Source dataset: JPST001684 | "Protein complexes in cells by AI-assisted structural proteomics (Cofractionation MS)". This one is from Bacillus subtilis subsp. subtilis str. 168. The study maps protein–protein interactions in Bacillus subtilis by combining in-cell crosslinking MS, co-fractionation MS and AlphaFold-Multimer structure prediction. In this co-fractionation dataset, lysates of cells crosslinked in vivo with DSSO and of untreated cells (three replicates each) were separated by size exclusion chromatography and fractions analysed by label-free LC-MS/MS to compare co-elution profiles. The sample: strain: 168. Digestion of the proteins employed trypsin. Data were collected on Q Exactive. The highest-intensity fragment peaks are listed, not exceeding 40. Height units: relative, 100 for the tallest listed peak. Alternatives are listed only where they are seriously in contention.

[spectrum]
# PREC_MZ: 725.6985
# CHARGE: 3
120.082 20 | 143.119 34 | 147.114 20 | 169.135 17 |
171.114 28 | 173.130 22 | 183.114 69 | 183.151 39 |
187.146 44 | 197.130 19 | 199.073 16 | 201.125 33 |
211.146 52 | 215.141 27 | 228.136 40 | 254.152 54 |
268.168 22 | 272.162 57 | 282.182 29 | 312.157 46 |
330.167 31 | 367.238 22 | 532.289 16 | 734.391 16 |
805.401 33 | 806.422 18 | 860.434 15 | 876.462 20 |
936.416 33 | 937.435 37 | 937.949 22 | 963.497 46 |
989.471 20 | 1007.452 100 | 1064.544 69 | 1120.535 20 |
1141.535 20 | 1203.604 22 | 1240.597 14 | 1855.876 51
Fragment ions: 147.114 y1 +K, 860.434 y7, 989.471 y8 +E, 1203.604 y10 +TL, 228.136 b2 +LN, 120.082 immonium F
Sequence: LNNAFQNGITLEEINGHYK
ID confidence: fairly confident, 90%
Modifications: none
Calculated monoisotopic mass: 2174.0756 Da
Intensity explained: 10%
Bond coverage: 5 of 18
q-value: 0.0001
Source protein: Uncharacterized protein YqaP (yqaP, P45913)
Location: 134-152
Neutral mass: 2174.074 Da
Residues whose order the peaks leave open: L1-N2, N3-I9, T10-L11, E13-Y18